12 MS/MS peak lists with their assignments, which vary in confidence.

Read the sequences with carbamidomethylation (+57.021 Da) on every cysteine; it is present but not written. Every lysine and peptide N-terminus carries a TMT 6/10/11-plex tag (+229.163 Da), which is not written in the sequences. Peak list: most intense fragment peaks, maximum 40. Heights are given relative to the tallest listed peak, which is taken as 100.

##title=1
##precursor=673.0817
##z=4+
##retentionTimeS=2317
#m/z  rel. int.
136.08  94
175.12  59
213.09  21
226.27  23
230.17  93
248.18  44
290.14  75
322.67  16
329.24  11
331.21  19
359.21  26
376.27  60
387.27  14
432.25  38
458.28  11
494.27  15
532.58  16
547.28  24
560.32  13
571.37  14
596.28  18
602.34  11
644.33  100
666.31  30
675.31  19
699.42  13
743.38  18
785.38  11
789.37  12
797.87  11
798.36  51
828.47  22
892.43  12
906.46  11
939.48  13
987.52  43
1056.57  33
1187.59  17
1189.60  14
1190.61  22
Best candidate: THIQDN[+0.9840]HDGTYTVAYVPDVTGR, probability 80%; alternatively THIQ[+0.9840]DNHDGTYTVAYVPDVTGR, probability 5%
These differ only in where the modification sits.
Source protein: Filamin-A (FLNA, P21333)
Interpreted peaks under the best match: 136.08 (imm Y), 175.12 (y1), 213.09 (int PD), 230.17 (intact tag), 322.67 (y6²⁺), 331.21 (b1), 432.25 (y4), 547.28 (y5), 596.28 (b8²⁺), 644.33 (y6), 666.31 (b10-H2O²⁺), 675.31 (b10²⁺), 798.36 (b12-H2O²⁺), 892.43 (b14²⁺), 906.46 (y8), 939.48 (b6)

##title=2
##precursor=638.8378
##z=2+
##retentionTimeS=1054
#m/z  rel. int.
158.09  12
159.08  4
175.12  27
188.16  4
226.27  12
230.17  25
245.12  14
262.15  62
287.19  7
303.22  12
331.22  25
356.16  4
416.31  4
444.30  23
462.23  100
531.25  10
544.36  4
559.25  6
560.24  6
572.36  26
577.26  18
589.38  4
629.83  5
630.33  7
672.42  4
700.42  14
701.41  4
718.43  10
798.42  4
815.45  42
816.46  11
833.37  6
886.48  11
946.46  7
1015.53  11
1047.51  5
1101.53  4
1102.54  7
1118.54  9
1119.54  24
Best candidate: TLQQN[+0.9840]AESR, probability 99%
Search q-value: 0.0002; Source protein: BAG family molecular chaperone regulator 2 (BAG2, O95816)
Interpreted peaks: 158.09 (y1-NH3), 175.12 (y1), 230.17 (intact tag), 245.12 (y2-NH3), 262.15 (y2), 303.22 (a1), 331.22 (b1), 416.31 (a2), 444.30 (b2), 462.23 (y4), 544.36 (a3), 559.25 (y5-H2O), 560.24 (y5-NH3), 572.36 (b3), 577.26 (y5), 629.83 (precursor-H2O²⁺), 630.33 (precursor-NH3²⁺), 672.42 (a4), 700.42 (b4), 798.42 (b5-NH3), 815.45 (b5), 833.37 (y7), 886.48 (b6), 946.46 (y8), 1015.53 (b7)

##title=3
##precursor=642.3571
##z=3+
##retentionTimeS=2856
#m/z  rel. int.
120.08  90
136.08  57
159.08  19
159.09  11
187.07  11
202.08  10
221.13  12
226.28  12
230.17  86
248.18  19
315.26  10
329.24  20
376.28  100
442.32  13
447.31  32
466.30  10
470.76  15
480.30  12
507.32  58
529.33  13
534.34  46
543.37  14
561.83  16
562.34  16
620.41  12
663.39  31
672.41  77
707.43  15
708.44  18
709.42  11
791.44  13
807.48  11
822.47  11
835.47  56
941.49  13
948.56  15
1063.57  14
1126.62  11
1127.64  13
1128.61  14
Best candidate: VITEYLN[+0.9840]AQESAK, probability 98%
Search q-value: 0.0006; Source protein: Staphylococcal nuclease domain-containing protein 1 (SND1, Q7KZF4)
Interpreted peaks: 136.08 (imm Y), 159.08 (int SA), 187.07 (int N[+0.9840]A), 230.17 (intact tag), 329.24 (b1), 376.28 (y1), 442.32 (b2), 447.31 (y2), 534.34 (y3), 543.37 (b3), 663.39 (y4), 672.41 (b4), 791.44 (y5), 807.48 (a5), 835.47 (b5), 948.56 (b6)

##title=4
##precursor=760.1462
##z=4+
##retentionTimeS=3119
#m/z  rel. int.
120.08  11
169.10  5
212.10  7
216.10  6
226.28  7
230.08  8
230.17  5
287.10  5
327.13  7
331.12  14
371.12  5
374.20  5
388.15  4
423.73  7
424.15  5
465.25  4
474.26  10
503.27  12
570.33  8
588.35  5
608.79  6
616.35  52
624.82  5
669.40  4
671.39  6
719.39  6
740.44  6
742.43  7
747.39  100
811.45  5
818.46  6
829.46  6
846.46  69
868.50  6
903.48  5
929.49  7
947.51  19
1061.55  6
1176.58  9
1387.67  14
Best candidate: ALGEAASFSNASSASAPAYSVQAVGAPGLR isolated at M+1, probability 60%
Interpreted peaks: 120.08 (imm F), 230.17 (intact tag), 570.33 (y6), 669.40 (y7), 671.39 (b5), 740.44 (y8), 742.43 (b6), 811.45 (b7-H2O), 829.46 (b7), 868.50 (y9)

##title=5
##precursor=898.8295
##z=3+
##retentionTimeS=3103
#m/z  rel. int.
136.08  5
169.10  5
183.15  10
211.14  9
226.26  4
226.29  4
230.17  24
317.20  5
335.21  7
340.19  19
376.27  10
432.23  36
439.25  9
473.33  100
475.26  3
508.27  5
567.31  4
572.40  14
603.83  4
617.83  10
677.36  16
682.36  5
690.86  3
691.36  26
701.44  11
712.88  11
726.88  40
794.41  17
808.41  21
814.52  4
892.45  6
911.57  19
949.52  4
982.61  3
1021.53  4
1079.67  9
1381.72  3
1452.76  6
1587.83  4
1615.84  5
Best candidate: SN[+0.9840]CKPSTFAYPAPLEVPK, probability 99%
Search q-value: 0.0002; Source protein: 26S proteasome non-ATPase regulatory subunit 1 (PSMD1, Q99460)
Interpreted peaks: 136.08 (imm Y), 169.10 (int PA), 183.15 (int PL-CO), 211.14 (int PL), 230.17 (intact tag), 317.20 (b1), 340.19 (int PLE), 376.27 (y1), 432.23 (b2), 439.25 (int PLEV), 473.33 (y2), 475.26 (b4²⁺), 508.27 (int PAPLE), 567.31 (b6²⁺), 572.40 (y3), 617.83 (b7²⁺), 682.36 (b8-H2O²⁺), 691.36 (b8²⁺), 701.44 (y4), 726.88 (b9²⁺), 808.41 (b10²⁺), 814.52 (y5), 892.45 (b12²⁺), 911.57 (y6), 949.52 (b4), 982.61 (y7), 1079.67 (y8), 1381.72 (b8), 1452.76 (b9)

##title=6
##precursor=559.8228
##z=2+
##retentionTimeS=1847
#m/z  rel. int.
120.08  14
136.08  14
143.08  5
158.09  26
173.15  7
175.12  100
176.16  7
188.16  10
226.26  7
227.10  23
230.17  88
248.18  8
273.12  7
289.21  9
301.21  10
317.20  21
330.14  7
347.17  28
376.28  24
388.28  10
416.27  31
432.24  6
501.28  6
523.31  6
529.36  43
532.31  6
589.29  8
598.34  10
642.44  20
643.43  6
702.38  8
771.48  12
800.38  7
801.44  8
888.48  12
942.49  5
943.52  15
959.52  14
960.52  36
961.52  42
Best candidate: SVILEGDR isolated at M+1, probability 99%
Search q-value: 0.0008; Source protein: DNA polymerase alpha subunit B (POLA2, Q14181)
Interpreted peaks: 158.09 (y1-NH3), 175.12 (y1), 230.17 (intact tag), 273.12 (y2-NH3), 289.21 (a1), 317.20 (b1), 330.14 (y3-NH3), 347.17 (y3), 388.28 (a2), 416.27 (b2), 529.36 (b3), 589.29 (y5), 642.44 (b4), 702.38 (y6), 771.48 (b5), 801.44 (y7), 943.52 (b7)

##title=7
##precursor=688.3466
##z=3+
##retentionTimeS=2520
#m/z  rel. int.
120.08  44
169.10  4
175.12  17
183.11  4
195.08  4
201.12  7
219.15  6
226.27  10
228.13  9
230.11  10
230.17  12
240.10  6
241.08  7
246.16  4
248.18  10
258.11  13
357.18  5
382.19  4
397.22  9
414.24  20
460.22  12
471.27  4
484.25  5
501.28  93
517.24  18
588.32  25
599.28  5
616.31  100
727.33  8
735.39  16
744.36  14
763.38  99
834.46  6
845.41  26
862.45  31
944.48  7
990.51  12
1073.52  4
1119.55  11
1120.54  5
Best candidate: DDGVFVQEVTQN[+0.9840]SPAAR, probability 90%; alternatively DDGVFVQEVTQ[+0.9840]NSPAAR, probability 5%
These differ only in where the modification sits.
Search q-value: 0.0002; Source protein: Neuroblast differentiation-associated protein AHNAK (AHNAK, Q09666)
Interpreted peaks under the best match: 120.08 (imm F), 169.10 (int PA), 175.12 (y1), 183.11 (int VT-H2O), 201.12 (int VT), 228.13 (int VQ), 230.11 (int TQ), 230.17 (intact tag), 240.10 (int QE-H2O), 246.16 (y2), 258.11 (int QE), 357.18 (int VQE), 397.22 (y4-NH3), 414.24 (y4), 460.22 (b2), 484.25 (y5-NH3), 501.28 (y5), 517.24 (b3), 588.32 (a4), 599.28 (y6-NH3), 616.31 (b4), 727.33 (y7-NH3), 735.39 (a5), 744.36 (y7), 763.38 (b5), 834.46 (a6), 845.41 (y8), 862.45 (b6), 944.48 (y9), 990.51 (b7), 1073.52 (y10), 1119.55 (b8)

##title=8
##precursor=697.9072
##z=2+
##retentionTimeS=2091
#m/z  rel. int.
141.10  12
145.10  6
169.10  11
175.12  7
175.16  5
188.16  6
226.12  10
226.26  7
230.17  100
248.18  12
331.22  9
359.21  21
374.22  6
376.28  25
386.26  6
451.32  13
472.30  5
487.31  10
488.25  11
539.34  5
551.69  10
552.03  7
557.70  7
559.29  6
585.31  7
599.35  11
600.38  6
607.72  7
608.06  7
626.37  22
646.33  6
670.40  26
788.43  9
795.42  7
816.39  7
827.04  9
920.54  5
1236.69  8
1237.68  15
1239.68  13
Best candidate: GSLICTASK, probability 60%
Interpreted peaks: 230.17 (intact tag), 374.22 (b2), 376.28 (y1), 487.31 (b3), 600.38 (b4), 795.42 (y5)

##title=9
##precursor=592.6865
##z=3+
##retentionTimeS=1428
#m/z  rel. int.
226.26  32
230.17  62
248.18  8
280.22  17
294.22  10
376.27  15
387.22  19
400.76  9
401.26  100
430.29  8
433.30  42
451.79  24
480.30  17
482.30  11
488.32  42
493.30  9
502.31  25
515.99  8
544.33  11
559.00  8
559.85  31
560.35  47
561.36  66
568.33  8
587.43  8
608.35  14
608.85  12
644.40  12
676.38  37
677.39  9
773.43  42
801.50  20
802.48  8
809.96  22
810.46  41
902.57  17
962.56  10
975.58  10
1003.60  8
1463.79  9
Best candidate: KVDTTPN[+0.9840]QGK, probability 99%
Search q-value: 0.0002; Source protein: Ribosome-binding protein 1 (RRBP1, Q9P2E9)
Interpreted peaks: 230.17 (intact tag), 294.22 (b1²⁺), 376.27 (y1), 387.22 (y5²⁺), 401.26 (b3²⁺), 433.30 (y2), 451.79 (b4²⁺), 493.30 (b5-H2O²⁺), 502.31 (b5²⁺), 544.33 (y3-NH3), 561.36 (y3), 587.43 (b1), 608.35 (b7²⁺), 676.38 (y4), 773.43 (y5), 902.57 (b4)

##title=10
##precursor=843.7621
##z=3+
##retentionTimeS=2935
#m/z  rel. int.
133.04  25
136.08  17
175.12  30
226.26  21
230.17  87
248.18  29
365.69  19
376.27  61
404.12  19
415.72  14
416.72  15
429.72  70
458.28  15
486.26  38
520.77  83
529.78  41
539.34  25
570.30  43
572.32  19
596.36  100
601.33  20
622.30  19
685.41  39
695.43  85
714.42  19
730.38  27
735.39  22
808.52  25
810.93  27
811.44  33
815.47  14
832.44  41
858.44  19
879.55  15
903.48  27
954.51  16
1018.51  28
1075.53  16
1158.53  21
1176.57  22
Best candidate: IDNLM[+15.9949]ADGTCQDAAIVGYK, probability 99%
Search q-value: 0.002; Source protein: Profilin-1 (PFN1, P07737)
Interpreted peaks: 133.04 (imm C(cam)), 136.08 (imm Y), 230.17 (intact tag), 376.27 (y1), 404.12 (int CQD), 458.28 (b2), 539.34 (y2), 572.32 (b3), 596.36 (y3), 685.41 (b4), 695.43 (y4), 808.52 (y5), 832.44 (b5), 879.55 (y6), 903.48 (b6), 954.51 (b7-CH4SO), 1018.51 (b7), 1075.53 (b8), 1176.57 (b9)

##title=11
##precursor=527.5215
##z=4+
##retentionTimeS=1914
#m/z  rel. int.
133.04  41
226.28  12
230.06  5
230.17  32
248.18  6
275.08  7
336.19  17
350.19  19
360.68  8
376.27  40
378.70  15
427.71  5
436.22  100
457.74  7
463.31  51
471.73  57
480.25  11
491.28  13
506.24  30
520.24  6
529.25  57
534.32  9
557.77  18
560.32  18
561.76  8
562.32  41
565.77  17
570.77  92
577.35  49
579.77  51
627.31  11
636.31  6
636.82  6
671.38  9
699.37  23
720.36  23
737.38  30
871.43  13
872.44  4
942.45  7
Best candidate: FNAHGDAN[+0.9840]TIVCNSK, probability 98%
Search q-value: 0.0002; Source protein: Galectin-1 (LGALS1, P09382)
Interpreted peaks: 133.04 (imm C(cam)), 230.17 (intact tag), 275.08 (int CN), 350.19 (b4²⁺), 360.68 (y4-NH3²⁺), 376.27 (y1), 378.70 (b5²⁺), 436.22 (b6²⁺), 463.31 (y2), 471.73 (b7²⁺), 491.28 (b2), 520.24 (b8-H2O²⁺), 529.25 (b8²⁺), 534.32 (a3), 560.32 (y3-NH3), 562.32 (b3), 570.77 (b9-H2O²⁺), 577.35 (y3), 579.77 (b9²⁺), 627.31 (b10-H2O²⁺), 636.31 (b10²⁺), 636.82 (b10²⁺ isotope), 671.38 (a4), 699.37 (b4), 720.36 (y4-NH3), 737.38 (y4), 871.43 (b6), 942.45 (b7)

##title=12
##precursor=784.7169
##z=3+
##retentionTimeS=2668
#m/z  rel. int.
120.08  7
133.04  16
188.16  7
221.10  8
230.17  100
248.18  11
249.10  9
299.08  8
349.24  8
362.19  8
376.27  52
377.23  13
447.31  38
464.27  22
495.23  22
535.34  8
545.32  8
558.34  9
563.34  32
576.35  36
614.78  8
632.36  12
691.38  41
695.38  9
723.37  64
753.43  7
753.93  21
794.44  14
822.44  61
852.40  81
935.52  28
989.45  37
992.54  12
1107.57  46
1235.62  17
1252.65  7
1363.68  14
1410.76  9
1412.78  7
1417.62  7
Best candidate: no peptide assigned

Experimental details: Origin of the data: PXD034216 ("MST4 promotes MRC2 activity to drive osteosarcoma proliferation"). The sample comes from Homo sapiens. Recorded for this sample: strain: SaOS-2; material: osteosarcoma cells; tmt mix: MST4 overexpression and empty vector control, three replicates each. enzyme=trypsin. Fragmentation by HCD; spectra measured on Orbitrap Fusion.